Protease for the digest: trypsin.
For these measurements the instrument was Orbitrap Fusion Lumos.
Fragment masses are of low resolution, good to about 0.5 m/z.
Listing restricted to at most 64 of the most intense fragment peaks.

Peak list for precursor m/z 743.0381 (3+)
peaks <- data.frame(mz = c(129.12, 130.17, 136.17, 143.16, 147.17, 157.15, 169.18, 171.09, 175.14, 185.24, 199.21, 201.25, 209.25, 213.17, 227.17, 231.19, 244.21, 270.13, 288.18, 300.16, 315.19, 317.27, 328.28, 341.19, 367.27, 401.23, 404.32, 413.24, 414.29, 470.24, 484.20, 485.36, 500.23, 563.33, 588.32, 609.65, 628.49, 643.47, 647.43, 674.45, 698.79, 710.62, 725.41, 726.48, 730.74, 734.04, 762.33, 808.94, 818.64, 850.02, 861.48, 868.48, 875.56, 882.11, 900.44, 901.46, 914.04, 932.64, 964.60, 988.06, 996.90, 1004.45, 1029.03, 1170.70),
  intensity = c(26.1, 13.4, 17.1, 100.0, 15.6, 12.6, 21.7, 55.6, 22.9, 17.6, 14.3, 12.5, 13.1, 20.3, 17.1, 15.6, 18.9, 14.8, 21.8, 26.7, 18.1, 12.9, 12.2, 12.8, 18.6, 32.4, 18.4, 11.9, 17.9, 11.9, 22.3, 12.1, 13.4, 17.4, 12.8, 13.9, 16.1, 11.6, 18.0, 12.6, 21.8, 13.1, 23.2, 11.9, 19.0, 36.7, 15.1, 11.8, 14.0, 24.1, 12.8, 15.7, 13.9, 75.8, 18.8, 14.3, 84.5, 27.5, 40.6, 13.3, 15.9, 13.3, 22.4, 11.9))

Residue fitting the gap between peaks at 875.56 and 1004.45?
The two peaks differ by 128.89; this matches glutamate (E), residue mass 129.04.

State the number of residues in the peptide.
19 amino acid residues.

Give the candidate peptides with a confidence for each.
GLETPLRPPM(+15.99)DELDNETRK (0.99)

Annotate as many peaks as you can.
129.12 = y1-H2O, 143.16 = a2, 147.17 = y1, 171.09 = b2, 300.16 = b3, 401.23 = b4, 404.32 = y3, 647.43 = y5, 730.74 = y12 2+, 762.33 = y6, 808.94 = y13 2+, 875.56 = y7, 914.04 = y15 2+, 964.60 = y16 2+, 1004.45 = y8, 1029.03 = y17 2+

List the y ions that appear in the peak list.
y1, y3, y5, y6, y7, y8, y12, y13, y15, y16 and y17.

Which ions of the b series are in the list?
b2, b3 and b4.